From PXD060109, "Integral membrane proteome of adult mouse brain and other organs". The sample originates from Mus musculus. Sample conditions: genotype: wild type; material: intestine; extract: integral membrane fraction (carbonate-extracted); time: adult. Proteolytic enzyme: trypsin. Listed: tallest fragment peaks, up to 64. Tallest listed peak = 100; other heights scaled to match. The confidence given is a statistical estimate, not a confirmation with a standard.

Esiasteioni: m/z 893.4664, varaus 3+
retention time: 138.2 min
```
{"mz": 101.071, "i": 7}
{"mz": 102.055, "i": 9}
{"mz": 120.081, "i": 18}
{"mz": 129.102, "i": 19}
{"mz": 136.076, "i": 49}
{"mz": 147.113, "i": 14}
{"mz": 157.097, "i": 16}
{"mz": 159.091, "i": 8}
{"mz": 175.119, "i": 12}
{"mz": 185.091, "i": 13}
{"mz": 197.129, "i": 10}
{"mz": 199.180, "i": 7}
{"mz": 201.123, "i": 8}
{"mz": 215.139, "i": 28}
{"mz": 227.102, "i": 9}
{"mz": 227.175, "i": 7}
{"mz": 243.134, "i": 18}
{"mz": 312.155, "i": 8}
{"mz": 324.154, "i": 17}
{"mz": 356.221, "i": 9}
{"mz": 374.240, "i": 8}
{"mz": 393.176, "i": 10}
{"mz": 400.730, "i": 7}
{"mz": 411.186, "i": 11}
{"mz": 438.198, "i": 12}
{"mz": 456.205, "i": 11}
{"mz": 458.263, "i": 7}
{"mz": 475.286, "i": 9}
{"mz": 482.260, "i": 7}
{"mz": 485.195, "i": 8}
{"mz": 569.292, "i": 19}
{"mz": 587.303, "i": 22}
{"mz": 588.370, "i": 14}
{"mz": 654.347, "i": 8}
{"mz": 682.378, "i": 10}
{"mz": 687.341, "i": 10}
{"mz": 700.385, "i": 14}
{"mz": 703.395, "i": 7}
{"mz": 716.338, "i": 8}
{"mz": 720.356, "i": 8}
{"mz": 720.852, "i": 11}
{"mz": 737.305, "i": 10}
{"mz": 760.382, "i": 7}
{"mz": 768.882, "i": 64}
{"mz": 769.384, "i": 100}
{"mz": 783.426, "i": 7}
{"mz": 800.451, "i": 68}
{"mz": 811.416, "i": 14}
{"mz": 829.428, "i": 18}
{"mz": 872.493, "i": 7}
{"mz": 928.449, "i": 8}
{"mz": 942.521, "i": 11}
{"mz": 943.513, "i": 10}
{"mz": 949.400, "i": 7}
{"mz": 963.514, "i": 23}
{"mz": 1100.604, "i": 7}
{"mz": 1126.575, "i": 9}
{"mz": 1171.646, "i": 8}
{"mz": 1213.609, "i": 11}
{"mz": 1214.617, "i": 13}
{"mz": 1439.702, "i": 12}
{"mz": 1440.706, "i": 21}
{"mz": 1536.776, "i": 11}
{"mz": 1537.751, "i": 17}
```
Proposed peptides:
1. EISSGLLEIISPPESYYPDLTNLK: very strong, 99%
PTMs: none
Calculated monoisotopic mass: 2677.3738 Da
Share of listed intensity explained: 80%
Backbone bonds with an ion: 16 of 23
Source protein: Alpha-1,3-mannosyl-glycoprotein 4-beta-N-acetylglucosaminyltransferase A (Mgat4a, Q812G0)
Protein positions: 199-222
Protein's organism: Mus musculus
Observed mass: 2677.377 Da
Order not fixed by the main ion series: E1-I2, S3-L6, I10-S11, P13-E14, N22-L23
Fragment annotation:
a1 102.06
y1-18 129.10
imm Y 136.08
y1 147.11
internal-SP-28 157.10
internal-SP 185.09
internal-LL-28 199.18
internal-IS 201.12
a2 215.14
internal-PE 227.10
internal-LL 227.18
b2 243.13
b3-18 312.16
internal-PPE 324.15
internal-LLE 356.22
y3 374.24
y7^2+ 400.73
internal-SPPE 411.19
b5-18 456.21
y4-17 458.26
y4 475.29
y8^2+ 482.26
b6-18 569.29
b6 587.30
y5 588.37
internal-PDLTNL 654.35
b7-18 682.38
b7 700.39
y6 703.40
y12^2+ 720.36
y12^2+ 13C 720.85
y13^2+ 768.88
y13^2+ 13C 769.38
y7-17 783.43
y7 800.45
b8-18 811.42
b8 829.43
b9 942.52
y8 963.51
y9 1126.58
y10 1213.61
y10 13C 1214.62
y12 1439.70
y12 13C 1440.71